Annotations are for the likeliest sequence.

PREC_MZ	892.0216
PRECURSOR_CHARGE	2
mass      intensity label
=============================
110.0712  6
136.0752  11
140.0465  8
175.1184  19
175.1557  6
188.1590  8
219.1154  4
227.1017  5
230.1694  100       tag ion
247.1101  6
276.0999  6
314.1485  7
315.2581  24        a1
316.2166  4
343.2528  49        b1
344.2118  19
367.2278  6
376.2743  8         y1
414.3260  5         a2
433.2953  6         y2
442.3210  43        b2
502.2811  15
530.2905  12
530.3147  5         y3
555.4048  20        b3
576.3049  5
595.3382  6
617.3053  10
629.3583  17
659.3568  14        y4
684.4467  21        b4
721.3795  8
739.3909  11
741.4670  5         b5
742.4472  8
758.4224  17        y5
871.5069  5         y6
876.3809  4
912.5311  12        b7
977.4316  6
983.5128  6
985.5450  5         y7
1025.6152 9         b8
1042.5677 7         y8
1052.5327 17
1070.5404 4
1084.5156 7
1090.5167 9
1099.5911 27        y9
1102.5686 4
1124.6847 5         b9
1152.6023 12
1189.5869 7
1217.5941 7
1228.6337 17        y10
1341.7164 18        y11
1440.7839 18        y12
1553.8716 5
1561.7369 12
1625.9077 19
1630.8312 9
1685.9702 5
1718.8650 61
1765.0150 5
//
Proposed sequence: (tmt)-IVLEGGNIVEN(-nh3)GK(tmt)
Match probability: 0.70
Not ruled out: (tmt)-IVIEGGNIVEN(-nh3)GK(tmt) (0.05); none of these (0.25)
These differ only by I and L, which have the same mass.

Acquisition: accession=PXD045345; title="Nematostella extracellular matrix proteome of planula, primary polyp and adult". Species of origin: Nematostella vectensis. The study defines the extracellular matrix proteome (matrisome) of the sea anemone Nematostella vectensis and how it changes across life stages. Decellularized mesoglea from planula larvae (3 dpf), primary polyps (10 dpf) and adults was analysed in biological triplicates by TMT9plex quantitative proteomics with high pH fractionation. Conditions of this sample: material: decellularized mesoglea (extracellular matrix). Protein cleavage by trypsin. Spectra were acquired on Q Exactive.